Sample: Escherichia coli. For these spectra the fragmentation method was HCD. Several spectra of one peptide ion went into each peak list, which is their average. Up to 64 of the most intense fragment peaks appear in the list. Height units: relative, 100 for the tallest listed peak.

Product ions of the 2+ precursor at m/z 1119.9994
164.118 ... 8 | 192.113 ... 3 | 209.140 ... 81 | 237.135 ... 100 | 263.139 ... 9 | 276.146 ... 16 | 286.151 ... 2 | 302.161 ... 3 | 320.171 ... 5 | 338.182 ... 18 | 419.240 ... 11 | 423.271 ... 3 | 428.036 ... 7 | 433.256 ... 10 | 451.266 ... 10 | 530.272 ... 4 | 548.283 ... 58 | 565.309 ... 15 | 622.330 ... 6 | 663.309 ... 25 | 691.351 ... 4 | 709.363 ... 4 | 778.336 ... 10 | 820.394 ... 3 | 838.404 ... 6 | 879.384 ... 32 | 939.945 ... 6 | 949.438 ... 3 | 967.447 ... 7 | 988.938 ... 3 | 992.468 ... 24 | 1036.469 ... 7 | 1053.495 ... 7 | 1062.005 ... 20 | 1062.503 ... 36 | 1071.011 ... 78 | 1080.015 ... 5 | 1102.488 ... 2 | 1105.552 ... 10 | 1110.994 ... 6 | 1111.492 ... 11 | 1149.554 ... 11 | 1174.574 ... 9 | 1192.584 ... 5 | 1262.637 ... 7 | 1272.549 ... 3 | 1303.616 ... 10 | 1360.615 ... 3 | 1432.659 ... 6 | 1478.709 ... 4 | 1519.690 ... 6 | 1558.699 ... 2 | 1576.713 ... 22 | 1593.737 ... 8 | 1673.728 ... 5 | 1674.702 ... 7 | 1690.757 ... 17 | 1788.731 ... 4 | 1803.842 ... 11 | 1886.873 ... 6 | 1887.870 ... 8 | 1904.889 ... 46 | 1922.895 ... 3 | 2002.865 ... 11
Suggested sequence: HVTLNGSEES[+79.9663]IITDDERPF
P(correct): 0.99
Molecular formula: C92H144N25O38P
Backbone bonds with an ion: 16 of 18
Fragment ions:
164.118 ... 8 ? | 192.113 ... 3 ? | 209.140 ... 81 a2 | 237.135 ... 100 b2 | 263.139 ... 9 y2 | 276.146 ... 16 ? | 286.151 ... 2 internal-ER | 302.161 ... 3 ? | 320.171 ... 5 b3-H2O | 338.182 ... 18 b3 | 419.240 ... 11 y3 | 423.271 ... 3 a4 | 428.036 ... 7 ? | 433.256 ... 10 b4-H2O | 451.266 ... 10 b4 | 530.272 ... 4 y4-H2O | 548.283 ... 58 y4 | 565.309 ... 15 b5 | 622.330 ... 6 b6 | 663.309 ... 25 y5 | 691.351 ... 4 b7-H2O | 709.363 ... 4 b7 | 778.336 ... 10 y6 | 820.394 ... 3 b8-H2O | 838.404 ... 6 b8 | 879.384 ... 32 y7 | 939.945 ... 6 b17-H3PO4++ | 949.438 ... 3 b9-H2O | 967.447 ... 7 b9 | 988.938 ... 3 b17++ | 992.468 ... 24 y8 | 1036.469 ... 7 b10-H3PO4 | 1053.495 ... 7 ? | 1062.005 ... 20 ? | 1062.503 ... 36 ? | 1071.011 ... 78 precursor-H3PO4++ | 1080.015 ... 5 ? | 1102.488 ... 2 ? | 1105.552 ... 10 y9 | 1110.994 ... 6 precursor-H2O++ | 1111.492 ... 11 precursor-NH3++ | 1149.554 ... 11 b11-H3PO4 | 1174.574 ... 9 y10-H3PO4 | 1192.584 ... 5 ? | 1262.637 ... 7 b12-H3PO4 | 1272.549 ... 3 y10 | 1303.616 ... 10 y11-H3PO4 | 1360.615 ... 3 b12 | 1432.659 ... 6 y12-H3PO4 | 1478.709 ... 4 b14-H3PO4 | 1519.690 ... 6 y13-H3PO4 | 1558.699 ... 2 ? | 1576.713 ... 22 ? | 1593.737 ... 8 b15-H3PO4 | 1673.728 ... 5 ? | 1674.702 ... 7 y14 | 1690.757 ... 17 y15-H3PO4 | 1788.731 ... 4 y15 | 1803.842 ... 11 y16-H3PO4 | 1886.873 ... 6 ? | 1887.870 ... 8 ? | 1904.889 ... 46 y17-H3PO4 | 1922.895 ... 3 ? | 2002.865 ... 11 y17